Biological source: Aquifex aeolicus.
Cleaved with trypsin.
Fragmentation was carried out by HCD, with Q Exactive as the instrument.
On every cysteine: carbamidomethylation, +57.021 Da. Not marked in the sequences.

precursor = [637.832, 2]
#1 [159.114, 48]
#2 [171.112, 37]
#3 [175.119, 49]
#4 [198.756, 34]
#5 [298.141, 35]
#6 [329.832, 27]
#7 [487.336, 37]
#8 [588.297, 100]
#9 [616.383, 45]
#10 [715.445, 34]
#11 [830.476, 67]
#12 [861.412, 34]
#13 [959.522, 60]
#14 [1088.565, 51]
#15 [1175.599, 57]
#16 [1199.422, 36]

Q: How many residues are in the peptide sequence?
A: 11 residues in total.

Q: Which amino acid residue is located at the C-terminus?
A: Arginine, written R.

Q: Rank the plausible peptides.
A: VSEEDVELAKR (99%)

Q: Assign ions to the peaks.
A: 159.114: a2, 175.119: y1, 298.141: b3-H2O, 487.336: y4, 588.297: y10(2+), 616.383: y5, 715.445: y6, 830.476: y7, 959.522: y8, 1088.565: y9, 1175.599: y10

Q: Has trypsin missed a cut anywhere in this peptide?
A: Yes: after K10 (1 in all).